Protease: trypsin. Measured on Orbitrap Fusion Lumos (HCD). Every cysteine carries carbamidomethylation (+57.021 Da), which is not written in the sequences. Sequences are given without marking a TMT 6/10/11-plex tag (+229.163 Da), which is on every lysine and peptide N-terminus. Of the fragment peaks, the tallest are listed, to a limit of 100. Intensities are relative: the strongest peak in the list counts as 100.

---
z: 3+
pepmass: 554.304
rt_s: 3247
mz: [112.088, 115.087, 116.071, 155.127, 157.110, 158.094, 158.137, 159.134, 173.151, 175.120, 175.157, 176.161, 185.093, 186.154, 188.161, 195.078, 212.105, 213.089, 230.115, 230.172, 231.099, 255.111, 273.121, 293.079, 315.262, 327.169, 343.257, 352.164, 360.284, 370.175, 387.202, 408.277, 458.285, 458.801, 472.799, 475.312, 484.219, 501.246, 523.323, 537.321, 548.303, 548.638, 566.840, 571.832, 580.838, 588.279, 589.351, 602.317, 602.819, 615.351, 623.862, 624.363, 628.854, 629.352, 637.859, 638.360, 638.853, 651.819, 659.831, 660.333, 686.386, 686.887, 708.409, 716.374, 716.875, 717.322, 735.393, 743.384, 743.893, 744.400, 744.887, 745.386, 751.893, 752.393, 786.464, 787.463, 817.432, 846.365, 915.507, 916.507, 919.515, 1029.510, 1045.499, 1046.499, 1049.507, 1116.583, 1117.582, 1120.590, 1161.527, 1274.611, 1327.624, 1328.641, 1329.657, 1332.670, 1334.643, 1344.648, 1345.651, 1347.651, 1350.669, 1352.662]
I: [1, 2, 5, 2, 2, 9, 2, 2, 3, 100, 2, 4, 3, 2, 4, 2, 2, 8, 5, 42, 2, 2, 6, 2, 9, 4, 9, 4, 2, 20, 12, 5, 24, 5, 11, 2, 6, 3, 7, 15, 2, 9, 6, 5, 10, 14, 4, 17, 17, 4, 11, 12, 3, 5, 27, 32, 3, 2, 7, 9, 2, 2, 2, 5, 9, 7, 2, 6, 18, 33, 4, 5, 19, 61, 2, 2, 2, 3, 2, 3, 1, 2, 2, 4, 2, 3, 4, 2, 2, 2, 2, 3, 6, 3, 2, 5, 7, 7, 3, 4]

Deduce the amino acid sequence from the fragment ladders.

Given a precursor m/z of 554.304 and a charge of 3+, the neutral mass equals 1659.890 Da.

Series: y; read from: C-terminus; start: water plus a proton (19.018):
y1 175.120: +156.102 = R
y3 387.202: +212.082 = a gap that could be D + P
y4 501.246: +114.044 = N
y5 588.279: +87.033 = S
y6 717.322: +129.043 = E
y7 846.365: +129.043 = E
Gap from the last y ion to MH+: 814.53 = a stretch of undetermined residues

b series read N-terminus first; origin at a proton (1.007):
b1 343.257: +342.250 = L/I with the terminal +229.16
b2 458.285: +115.028 = D

Joining the ladders at b 458.285 and y 846.365: 357.25 = K(+229.16)

Combined: LDKEESN<gap 212.082>R. These steps give only the mass of each gap. L is written for L/I.

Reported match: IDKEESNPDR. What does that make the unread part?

The gap of 212.082 is PD, calculated 212.080.
Calculated mass 1659.883 Da; observed 1659.890 Da.

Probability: 99%
Annotated peaks:
112.088 → Imm-R-NH3
157.110 → y1-H2O
158.094 → y1-NH3
175.120 → y1
185.093 → internal PD-CO
212.105 → internal NP
213.089 → internal PD
230.172 → cleaved tag
273.121 → y2-NH3
315.262 → a1
343.257 → b1
370.175 → y3-NH3
387.202 → y3
408.277 → b3++
458.285 → b2
472.799 → b4++
484.219 → y4-NH3
501.246 → y4
537.321 → b5++
548.303 → parent-H2O+++
571.832 → b6-H2O++
580.838 → b6++
588.279 → y5
602.317 → y8++
602.819 → y8++ iso1
628.854 → b7-H2O++
637.859 → b7++
638.360 → b7++ iso1
659.831 → y9++
660.333 → y9++ iso1
686.386 → b8++
686.887 → b8++ iso1
717.322 → y6
735.393 → b9-NH3++
743.893 → b9++
846.365 → y7